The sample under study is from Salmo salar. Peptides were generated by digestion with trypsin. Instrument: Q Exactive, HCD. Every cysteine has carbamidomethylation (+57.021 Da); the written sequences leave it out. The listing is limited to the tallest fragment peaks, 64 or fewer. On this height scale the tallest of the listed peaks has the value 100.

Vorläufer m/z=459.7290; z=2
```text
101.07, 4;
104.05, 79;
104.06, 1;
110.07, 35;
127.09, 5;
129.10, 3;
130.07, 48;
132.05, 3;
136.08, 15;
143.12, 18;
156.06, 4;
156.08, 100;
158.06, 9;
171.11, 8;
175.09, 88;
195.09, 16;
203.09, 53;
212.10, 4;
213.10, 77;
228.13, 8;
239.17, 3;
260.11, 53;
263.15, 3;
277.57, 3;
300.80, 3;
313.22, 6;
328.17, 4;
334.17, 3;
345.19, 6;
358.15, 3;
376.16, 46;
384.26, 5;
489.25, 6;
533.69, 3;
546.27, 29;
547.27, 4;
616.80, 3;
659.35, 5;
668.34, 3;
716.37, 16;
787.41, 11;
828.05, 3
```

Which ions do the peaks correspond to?
y(1) = 156.08 | y(2) = 213.10 | y(3) = 376.16 | y(4) = 489.25 | y(5) = 546.27 | y(6) = 659.35 | y(7) = 716.37 | y(8) = 787.41 | b(2) = 203.09 | b(3) = 260.11 | y(2)-18 = 195.09 | y(3)-18 = 358.15 | a(2) = 175.09 | int GL-28 = 143.12 | int GL = 171.11 | int GLG = 228.13 | int GLY = 334.17 | immonium M = 104.05 | immonium H = 110.07 | immonium Y = 136.08

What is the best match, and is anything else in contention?
MAGLGLYGH (near certain, 99%)

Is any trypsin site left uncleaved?
It has none.

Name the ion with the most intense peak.
You are looking at y(1) at m/z 156.08, which corresponds to the last residue (H), charge 1+.